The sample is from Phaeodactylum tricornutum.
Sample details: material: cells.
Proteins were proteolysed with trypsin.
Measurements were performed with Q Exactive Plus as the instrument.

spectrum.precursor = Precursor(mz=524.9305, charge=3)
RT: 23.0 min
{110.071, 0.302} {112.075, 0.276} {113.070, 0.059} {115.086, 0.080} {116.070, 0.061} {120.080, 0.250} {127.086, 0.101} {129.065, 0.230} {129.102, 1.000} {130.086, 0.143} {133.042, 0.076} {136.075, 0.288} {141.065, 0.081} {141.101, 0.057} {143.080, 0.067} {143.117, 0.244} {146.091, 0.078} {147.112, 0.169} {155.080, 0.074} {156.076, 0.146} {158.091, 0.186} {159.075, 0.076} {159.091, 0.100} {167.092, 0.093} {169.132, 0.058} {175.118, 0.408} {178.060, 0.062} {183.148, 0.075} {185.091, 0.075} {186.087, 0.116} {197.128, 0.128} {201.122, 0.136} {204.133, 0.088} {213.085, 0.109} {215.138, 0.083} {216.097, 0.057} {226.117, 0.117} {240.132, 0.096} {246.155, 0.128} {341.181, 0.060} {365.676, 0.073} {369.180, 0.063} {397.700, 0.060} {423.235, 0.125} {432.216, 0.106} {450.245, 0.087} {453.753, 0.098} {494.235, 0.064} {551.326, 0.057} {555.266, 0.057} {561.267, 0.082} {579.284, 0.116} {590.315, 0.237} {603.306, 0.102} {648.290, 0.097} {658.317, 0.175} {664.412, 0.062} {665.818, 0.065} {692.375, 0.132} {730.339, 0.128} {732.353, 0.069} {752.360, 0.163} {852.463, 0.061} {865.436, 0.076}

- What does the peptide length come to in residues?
  13 residues in total.

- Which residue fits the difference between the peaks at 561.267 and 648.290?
  A residue mass of 87.032, that of serine (S), matches the observed gap of 87.023.

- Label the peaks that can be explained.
  y1 (175.118), y1-17 (158.091), y11^2 (658.317), y2 (246.155), y4 (432.216), Imm-W (159.091), y6 (648.290), b2-18 (240.132), y5 (561.267), b6-18^2 (397.700)

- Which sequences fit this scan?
  EKWRPDLSEGEAR
ID confidence: confident, 99%

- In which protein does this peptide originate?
  Proteasome subunit beta (PTTT1_LOCUS20904, A0A8J9S5M1), residues 173 to 185.

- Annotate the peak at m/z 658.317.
  m/z 658.317, ion y11^2, the last 11 residues (WRPDLSEGEAR), charge 2+.

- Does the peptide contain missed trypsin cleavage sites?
  The peptide has 1, after K2.

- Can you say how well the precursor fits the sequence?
  The computed m/z is 524.9303; the error is therefore +0.3 ppm.